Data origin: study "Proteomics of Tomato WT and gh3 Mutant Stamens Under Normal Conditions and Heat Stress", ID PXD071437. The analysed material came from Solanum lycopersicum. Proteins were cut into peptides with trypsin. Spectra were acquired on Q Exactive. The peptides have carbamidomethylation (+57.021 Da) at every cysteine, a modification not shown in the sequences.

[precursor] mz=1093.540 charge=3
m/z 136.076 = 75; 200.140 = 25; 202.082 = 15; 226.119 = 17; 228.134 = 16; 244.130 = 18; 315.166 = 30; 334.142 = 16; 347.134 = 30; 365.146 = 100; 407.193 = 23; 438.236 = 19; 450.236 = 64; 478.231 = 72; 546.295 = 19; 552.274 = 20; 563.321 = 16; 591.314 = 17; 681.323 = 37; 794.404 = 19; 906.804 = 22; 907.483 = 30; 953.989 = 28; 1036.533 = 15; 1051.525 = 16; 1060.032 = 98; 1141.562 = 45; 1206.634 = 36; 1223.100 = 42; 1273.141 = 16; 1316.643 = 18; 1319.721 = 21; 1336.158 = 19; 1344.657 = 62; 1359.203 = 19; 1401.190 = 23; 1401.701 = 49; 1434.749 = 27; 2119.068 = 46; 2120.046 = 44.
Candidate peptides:
1. YSNLIGSVYYPDGESAKDLGLELIENGYAK 99%
Molecular formula: C148H224N34O50
Calculated mass: 3277.6031 Da
Intensity explained: 87%
Bonds covered: 16 of 29
Source protein: Uncharacterized protein (A0A3Q7FTM5)
Stretches of unproven order: Y1-N3, G6-V8, P11-D12, G13-K17, G20-L21, G27-K30
Peak annotations: imm. Y = 136.076, y2-H2O = 200.140, internal-SN = 202.082, internal-NL = 228.134, internal-KD = 244.130, internal-SNL = 315.166, b3-H2O = 347.134, b3 = 365.146, internal-GSVY = 407.193, y4 = 438.236, a4 = 450.236, b4 = 478.231, y5 = 552.274, a5 = 563.321, b5 = 591.314, y6 = 681.323, y7 = 794.404, y8 = 907.483, y18^2 = 953.989, y9 = 1036.533, y20-NH3^2 = 1051.525, y20^2 = 1060.032, y21^2 = 1141.562, y11 = 1206.634, y22^2 = 1223.100, y12 = 1319.721, y25-NH3^2 = 1336.158, y25^2 = 1344.657, y26^2 = 1401.190, y26^2 13C = 1401.701, y13 = 1434.749, y20 = 2119.068